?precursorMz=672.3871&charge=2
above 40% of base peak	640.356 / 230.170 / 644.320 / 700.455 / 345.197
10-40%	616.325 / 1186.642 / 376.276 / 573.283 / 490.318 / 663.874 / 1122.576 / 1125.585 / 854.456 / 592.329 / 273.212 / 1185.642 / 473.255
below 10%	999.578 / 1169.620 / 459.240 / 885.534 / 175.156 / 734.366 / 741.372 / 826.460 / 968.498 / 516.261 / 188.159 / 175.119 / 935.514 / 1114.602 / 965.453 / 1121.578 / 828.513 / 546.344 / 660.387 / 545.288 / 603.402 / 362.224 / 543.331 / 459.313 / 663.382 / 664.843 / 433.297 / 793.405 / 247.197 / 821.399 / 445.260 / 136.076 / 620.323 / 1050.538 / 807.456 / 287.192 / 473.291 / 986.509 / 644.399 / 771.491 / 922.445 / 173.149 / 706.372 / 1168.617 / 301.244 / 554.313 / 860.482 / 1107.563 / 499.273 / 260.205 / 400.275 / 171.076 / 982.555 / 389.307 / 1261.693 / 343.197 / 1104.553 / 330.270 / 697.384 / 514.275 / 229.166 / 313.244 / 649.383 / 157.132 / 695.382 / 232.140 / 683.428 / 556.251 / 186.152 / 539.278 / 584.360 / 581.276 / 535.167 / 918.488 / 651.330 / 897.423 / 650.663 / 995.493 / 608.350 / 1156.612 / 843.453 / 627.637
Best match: [TMT6plex]-DNGGAPINK[TMT6plex]
Conf.: very strong, 99%
Modifications: a TMT 6/10/11-plex tag on the N-terminus and a TMT 6/10/11-plex tag on K9; Elemental formula: C52[13C]8H100N14[15N]2O18; Theoretical neutral mass: 1342.7611 Da; Mass error: -1.0 ppm; Share of listed intensity explained: 50%; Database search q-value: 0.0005; Species: Mus musculus
Fragment assignments: {"intact tag": 230.170, "b1": 345.197, "y1": 376.276, "b2": 459.240, "y2-NH3": 473.291, "y2": 490.318, "b3": 516.261, "a4": 545.288, "b4-NH3": 556.251, "b4": 573.283, "y3": 603.402, "a5": 616.325, "b5": 644.320, "precursor-H2O++": 663.382, "precursor-NH3++": 663.874, "y4-NH3": 683.428, "y4": 700.455, "b6": 741.372, "y5": 771.491, "a7": 826.460, "y6": 828.513, "b7": 854.456, "y7": 885.534, "b8": 968.498, "y8-NH3": 982.555, "y8": 999.578}

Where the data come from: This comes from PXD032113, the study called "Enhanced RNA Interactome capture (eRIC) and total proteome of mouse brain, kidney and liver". The analysed material came from Mus musculus. The sample: strain: C57BL/6J; genotype: wild type. For digestion, trypsin was used. For these measurements the instrument was Orbitrap Fusion Lumos.